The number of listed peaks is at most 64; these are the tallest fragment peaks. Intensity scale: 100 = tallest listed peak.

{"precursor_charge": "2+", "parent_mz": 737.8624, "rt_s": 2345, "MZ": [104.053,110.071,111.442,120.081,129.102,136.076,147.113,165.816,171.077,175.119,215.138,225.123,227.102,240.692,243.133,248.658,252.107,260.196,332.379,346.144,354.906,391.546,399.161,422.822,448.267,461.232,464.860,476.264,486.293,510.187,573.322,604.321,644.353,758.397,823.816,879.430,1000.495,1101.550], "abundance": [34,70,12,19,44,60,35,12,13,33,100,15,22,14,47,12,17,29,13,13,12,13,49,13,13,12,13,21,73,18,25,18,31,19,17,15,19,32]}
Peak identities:
147.113  y1 +K
260.196  y2 +L
486.293  y4 +PE
573.322  y5 +S
644.353  y6 +A
758.397  y7 +N
1000.495  y9 +NQ
1101.550  y10 +T
243.133  b2 +EL
129.102  y1-H2O
225.123  b2-H2O
215.138  a2
227.102  internal-PE
104.053  imm M
Putative IDs:
1) ELMTNQNASPELK, 0.99
Chemical formula: C61H103N17O23S
Monoisotopic mass: 1473.7133 Da
Bonds covered: 9 of 12
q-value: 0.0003
Precursor neutral mass: 1473.710 Da
Stretches of unproven order: E1-L2, N5-Q6, P10-E11

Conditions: Proteolytic enzyme: trypsin. Instrument used: Q Exactive. Fragmentation used: HCD.